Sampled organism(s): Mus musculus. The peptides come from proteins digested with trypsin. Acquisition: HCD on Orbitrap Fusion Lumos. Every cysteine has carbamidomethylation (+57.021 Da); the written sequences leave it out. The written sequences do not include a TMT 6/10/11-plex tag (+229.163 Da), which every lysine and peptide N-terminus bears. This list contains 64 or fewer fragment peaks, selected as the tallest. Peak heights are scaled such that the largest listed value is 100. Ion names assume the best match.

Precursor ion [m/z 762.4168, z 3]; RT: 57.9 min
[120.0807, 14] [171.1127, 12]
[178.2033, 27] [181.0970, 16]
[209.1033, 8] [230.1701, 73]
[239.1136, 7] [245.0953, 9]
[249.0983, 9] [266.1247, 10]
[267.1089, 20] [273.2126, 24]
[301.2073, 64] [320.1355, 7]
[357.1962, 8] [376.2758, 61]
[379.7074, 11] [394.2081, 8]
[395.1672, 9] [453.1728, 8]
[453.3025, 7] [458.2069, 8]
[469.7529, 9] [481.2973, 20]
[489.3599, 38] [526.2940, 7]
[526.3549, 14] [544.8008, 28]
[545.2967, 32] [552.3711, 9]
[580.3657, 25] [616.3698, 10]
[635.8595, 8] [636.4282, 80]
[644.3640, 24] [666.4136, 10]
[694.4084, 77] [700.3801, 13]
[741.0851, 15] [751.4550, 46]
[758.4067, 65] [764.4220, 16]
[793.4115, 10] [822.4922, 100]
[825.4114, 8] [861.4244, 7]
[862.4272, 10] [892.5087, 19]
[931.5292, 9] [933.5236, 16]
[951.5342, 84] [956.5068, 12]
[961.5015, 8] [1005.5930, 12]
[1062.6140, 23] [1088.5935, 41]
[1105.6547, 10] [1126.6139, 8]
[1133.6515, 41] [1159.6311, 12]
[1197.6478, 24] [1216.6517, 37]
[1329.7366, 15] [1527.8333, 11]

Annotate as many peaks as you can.
y1 376.2758, y2 489.3599, y3 636.4282, y4 751.4550, y5 822.4922, y6 951.5342, y7 1088.5935, y7²⁺ 544.8008, y8 1159.6311, y9 1216.6517, y10 1329.7366, y12 1527.8333, y12²⁺ 764.4220, b1 301.2073, b3 545.2967, b4 644.3640, b5 758.4067, b7 956.5068, b9 1126.6139, b10 1197.6478, b14²⁺ 825.4114, y6-H2O 933.5236, b3-CH4SO 481.2973, b4-CH4SO 580.3657, b5-CH4SO 694.4084, b7-CH4SO 892.5087, b8-CH4SO 1005.5930, b9-CH4SO 1062.6140, b10-CH4SO 1133.6515, a1 273.2126, a4 616.3698, prec-CH4SO³⁺ 741.0851, internal-LG 171.1127, internal-AH 209.1033, internal-HE-CO 239.1136, internal-PM(+15.99) 245.0953, internal-HE-H2O 249.0983, internal-GAH 266.1247, internal-HE 267.1089, internal-GAHE 395.1672, internal-HEAD 453.1728, internal-PM(+15.99)VN 458.2069, immonium F 120.0807, intact tag 230.1701

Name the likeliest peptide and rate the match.
1. APM(+15.99)VNPTLGAHEADFLK - very strong

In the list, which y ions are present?
y1, y2, y3, y4, y5, y6, y7, y8, y9, y10 and y12.

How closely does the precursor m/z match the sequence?
Since the calculated m/z is 762.4170, the error works out to -0.2 ppm.